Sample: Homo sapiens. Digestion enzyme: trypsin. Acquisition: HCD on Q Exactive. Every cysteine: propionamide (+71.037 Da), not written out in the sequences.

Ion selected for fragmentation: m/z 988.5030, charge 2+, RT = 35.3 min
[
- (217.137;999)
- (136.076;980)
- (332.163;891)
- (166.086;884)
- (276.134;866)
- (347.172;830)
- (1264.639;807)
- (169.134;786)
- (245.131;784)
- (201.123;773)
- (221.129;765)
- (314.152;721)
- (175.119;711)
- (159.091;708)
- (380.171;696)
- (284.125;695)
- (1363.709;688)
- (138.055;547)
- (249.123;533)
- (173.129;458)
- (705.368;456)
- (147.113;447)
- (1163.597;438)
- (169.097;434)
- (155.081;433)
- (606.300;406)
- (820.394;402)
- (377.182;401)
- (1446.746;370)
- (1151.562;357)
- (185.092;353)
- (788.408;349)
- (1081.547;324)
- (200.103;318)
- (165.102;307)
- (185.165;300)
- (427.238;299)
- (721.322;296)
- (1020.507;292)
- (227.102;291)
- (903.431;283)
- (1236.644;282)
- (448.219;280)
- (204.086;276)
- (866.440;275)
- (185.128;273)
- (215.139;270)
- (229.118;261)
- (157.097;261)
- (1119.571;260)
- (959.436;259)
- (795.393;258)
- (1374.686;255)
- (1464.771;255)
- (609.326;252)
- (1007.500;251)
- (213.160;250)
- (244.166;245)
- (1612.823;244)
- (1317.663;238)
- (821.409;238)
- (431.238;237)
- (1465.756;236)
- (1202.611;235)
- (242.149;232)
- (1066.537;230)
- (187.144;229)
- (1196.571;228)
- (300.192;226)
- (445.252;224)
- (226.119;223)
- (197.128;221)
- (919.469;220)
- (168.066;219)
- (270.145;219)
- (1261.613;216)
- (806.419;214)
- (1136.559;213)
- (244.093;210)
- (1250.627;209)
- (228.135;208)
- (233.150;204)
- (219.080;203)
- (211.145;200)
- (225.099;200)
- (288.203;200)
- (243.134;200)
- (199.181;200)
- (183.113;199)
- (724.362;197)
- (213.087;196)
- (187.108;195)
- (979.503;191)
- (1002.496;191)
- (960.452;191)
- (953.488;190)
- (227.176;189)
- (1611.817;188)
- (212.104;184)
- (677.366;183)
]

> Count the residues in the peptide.
Residues: 18.

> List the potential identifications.
IMSLVDPNHSGLVTFQAF
Estimated confidence: 99%

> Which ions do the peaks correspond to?
166.086: y1; 217.137: a2; 245.131: b2; 300.192: internal SLV; 314.152: b3-H2O; 332.163: b3; 347.172: y3-H2O; 377.182: internal TFQ; 427.238: b4-H2O; 445.252: b4; 448.219: internal TFQA; 606.300: internal PNHSGL; 724.362: b14-NH3^2+; 806.419: b15^2+; 866.440: y16^2+; 979.503: prec-H2O^2+; 1007.500: b9; 1151.562: b11; 1202.611: y11-H2O; 1236.644: a12; 1264.639: b12; 1317.663: y12; 1363.709: b13; 1446.746: b14-H2O; 1464.771: b14; 1611.817: b15; 1612.823: b15 isotope

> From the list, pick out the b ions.
b2, b3, b4, b9, b11, b12, b13, b14 and b15.